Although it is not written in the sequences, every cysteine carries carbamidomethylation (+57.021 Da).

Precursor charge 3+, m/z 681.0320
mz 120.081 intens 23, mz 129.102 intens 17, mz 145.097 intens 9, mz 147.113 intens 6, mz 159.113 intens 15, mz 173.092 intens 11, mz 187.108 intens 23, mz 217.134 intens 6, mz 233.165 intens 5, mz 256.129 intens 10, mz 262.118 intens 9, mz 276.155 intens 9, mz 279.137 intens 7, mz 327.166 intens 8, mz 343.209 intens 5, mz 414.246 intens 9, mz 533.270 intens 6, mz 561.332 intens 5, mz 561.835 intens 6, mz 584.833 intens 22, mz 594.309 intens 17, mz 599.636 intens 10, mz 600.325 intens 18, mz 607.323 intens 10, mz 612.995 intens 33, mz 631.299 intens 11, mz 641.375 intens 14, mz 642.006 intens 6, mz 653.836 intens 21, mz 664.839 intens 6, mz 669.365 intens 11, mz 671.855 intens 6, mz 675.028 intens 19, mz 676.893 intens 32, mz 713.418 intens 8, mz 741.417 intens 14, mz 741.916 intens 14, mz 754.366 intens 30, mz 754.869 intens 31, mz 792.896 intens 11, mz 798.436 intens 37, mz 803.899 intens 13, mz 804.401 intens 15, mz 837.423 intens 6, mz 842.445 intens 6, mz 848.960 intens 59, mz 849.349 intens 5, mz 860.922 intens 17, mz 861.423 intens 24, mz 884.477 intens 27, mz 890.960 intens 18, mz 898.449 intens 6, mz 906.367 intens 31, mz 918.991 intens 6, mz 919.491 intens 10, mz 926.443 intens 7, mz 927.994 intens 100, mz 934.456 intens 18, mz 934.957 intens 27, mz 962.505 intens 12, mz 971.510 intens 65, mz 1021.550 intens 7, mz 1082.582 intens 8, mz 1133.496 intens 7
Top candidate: VSSATNEALGRLELWAPAR, probability 0.99
Modified residues: none
Elemental formula: C89H145N27O28
Calculated mass: 2040.0752 Da
Measured neutral mass: 2040.074 Da
Order not shown by the fragments: G10-L12, P17-R19
Ions assigned:
| m/z | ion |
|---|---|
| 145.10 | int(AT-CO) |
| 159.11 | a2 |
| 173.09 | int(AT) |
| 187.11 | b2 |
| 256.13 | b3-H2O |
| 327.17 | b4-H2O |
| 343.21 | y3 |
| 414.25 | y4 |
| 584.83 | y10++ |
| 600.33 | y5 |
| 641.38 | y11++ |
| 664.84 | b13++ |
| 675.03 | precursor-H2O+++ |
| 676.89 | y12++ |
| 741.42 | y13++ |
| 741.92 | y13++ iso1 |
| 798.44 | y14++ |
| 842.45 | y7 |
| 848.96 | y15++ |
| 884.48 | y16++ |
| 918.99 | y17-H2O++ |
| 919.49 | y17-H2O++ iso1 |
| 927.99 | y17++ |
| 962.51 | y18-H2O++ |
| 971.51 | y18++ |

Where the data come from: The sample: run type: standard. Precursor fragmentation: HCD. The sample consists of synthetic peptides.